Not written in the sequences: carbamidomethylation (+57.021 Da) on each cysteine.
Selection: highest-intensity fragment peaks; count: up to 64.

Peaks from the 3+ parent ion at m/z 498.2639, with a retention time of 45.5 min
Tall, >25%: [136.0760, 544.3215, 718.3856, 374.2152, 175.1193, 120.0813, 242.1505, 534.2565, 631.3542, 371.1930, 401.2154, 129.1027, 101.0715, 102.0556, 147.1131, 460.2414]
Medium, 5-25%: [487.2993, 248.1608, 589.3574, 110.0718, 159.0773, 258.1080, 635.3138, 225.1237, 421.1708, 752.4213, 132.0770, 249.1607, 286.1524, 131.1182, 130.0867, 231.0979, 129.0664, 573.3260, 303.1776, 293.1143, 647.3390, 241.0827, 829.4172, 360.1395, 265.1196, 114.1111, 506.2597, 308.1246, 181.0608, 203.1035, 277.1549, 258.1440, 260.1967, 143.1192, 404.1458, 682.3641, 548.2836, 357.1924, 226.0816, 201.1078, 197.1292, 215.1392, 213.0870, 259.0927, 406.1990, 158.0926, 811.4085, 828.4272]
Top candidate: IQEYLQSSGLAQR
Confidence: 0.99
Runners-up: none
Modified residues: none
Formula: C64H105N19O22
Monoisotopic mass: 1491.7682 Da
Precursor mass error: +1.1 ppm
Bond coverage: 11 of 12
Source protein: Huntingtin (HTT, P42858)
Protein positions: 2039-2051
Interpreted peaks: imm(Q) (101.0715), imm(E) (102.0556), imm(Y) (136.0760), y_1-17 (158.0926), y_1 (175.1193), b_2-17 (225.1237), b_2 (242.1505), internal YL-28 (249.1607), internal QE (258.1080), internal SGL (258.1440), internal EY-28 (265.1196), internal YL (277.1549), y_2-17 (286.1524), internal EY (293.1143), y_2 (303.1776), y_3-17 (357.1924), b_3 (371.1930), y_3 (374.2152), internal EYL (406.1990), internal QEY (421.1708), y_4 (487.2993), a_4 (506.2597), b_4 (534.2565), y_5 (544.3215), y_6 (631.3542), b_5 (647.3390), y_7 (718.3856), y_8-18 (828.4272), y_8-17 (829.4172)

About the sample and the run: The sample is from Homo sapiens. Sample details: material: kidney tissue; method: LC-MS/MS, Q Exactive HF. Peptides were generated by digestion with trypsin. MS2 fragmentation method: HCD.